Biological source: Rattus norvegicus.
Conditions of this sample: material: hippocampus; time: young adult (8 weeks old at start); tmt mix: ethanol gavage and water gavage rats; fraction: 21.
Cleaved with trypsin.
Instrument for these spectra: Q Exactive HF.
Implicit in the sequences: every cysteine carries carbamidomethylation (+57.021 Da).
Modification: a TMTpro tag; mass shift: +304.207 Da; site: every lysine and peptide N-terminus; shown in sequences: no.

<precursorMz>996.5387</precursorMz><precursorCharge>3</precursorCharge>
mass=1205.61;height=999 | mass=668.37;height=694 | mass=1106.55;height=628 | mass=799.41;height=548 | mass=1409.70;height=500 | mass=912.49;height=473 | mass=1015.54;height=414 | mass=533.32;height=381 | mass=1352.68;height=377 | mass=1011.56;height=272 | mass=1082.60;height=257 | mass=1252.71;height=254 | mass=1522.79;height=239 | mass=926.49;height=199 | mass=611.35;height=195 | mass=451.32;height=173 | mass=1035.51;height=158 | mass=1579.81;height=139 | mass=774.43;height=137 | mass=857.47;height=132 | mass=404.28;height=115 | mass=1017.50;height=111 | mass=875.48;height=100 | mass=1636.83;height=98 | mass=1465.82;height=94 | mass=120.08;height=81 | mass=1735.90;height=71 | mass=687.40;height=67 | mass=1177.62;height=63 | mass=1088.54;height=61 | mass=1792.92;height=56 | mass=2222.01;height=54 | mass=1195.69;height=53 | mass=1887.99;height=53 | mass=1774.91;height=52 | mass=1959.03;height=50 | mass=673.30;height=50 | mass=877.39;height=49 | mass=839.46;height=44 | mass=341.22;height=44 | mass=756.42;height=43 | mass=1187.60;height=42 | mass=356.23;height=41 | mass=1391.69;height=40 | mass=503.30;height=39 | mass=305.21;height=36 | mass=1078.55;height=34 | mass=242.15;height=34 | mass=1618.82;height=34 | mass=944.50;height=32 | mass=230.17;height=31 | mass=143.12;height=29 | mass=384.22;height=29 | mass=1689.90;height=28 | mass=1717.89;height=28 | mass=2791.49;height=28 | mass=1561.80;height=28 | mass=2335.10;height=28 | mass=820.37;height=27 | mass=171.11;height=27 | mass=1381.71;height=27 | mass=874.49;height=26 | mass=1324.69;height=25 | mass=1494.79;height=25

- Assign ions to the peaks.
  120.08 Imm-F, 143.12 internal-AV-CO, 171.11 internal-AV, 242.15 internal-GLA, 305.21 tag ion, 341.22 internal-VGLA, 404.28 b1, 451.32 y1, 533.32 b2, 611.35 y2, 668.37 y3, 687.40 b4, 756.42 b5-H2O, 774.43 b5, 799.41 y4, 857.47 b6-H2O, 875.48 b6, 912.49 y5, 1011.56 y6, 1017.50 b7-H2O, 1035.51 b7, 1078.55 a8, 1082.60 y7, 1088.54 b8-H2O, 1106.55 b8, 1177.62 a9, 1187.60 b9-H2O, 1195.69 y8, 1205.61 b9, 1252.71 y9, 1324.69 a10, 1352.68 b10, 1381.71 a11, 1391.69 b11-H2O, 1409.70 b11, 1465.82 y12, 1494.79 a12, 1522.79 b12, 1561.80 b13-H2O, 1579.81 b13, 1618.82 b14-H2O, 1636.83 b14, 1717.89 b15-H2O, 1735.90 b15, 1774.91 b16-H2O, 1792.92 b16, 1887.99 b17-H2O, 1959.03 b18-H2O

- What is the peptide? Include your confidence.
  VEPGSTCAVFGLGGVGLAVIMGCK (prob. 99%)

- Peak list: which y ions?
  y1, y2, y3, y4, y5, y6, y7, y8, y9 and y12.

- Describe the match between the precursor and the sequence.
  The calculated m/z equals 996.5386; accordingly, the error equals +0.1 ppm.

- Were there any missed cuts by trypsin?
  There are none.